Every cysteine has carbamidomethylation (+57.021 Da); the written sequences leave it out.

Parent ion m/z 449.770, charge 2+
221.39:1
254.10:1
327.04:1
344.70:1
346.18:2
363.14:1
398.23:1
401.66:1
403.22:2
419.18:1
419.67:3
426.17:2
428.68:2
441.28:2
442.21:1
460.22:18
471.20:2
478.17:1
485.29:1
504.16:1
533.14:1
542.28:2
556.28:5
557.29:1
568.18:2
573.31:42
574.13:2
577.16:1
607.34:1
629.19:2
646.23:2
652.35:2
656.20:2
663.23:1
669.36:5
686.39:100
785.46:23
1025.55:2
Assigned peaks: 346.18 = y3 +GNR | 460.22 = y4 +N | 573.31 = y5 +L | 686.39 = y6 +I | 785.46 = y7 +V | 556.28 = y5-NH3 | 669.36 = y6-NH3
Interpretation: IVILNGNR (confidence 99%)
Modified residues: none
Molecular formula: C39H71N13O11
Intensity explained: 80%
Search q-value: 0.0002
Source protein: AAA+ ATPase domain-containing protein (PDIGIT_LOCUS6185, A0A9W4UD28)
Position in protein: 279-286
Protein's organism: Periconia digitata

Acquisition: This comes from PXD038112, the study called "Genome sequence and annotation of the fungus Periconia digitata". Material from Periconia digitata was analysed. Experimental condition: strain: Y3 (CNCM I-4278); material: mycelium. Enzyme used for proteolysis: trypsin. The instrument used was timsTOF Pro.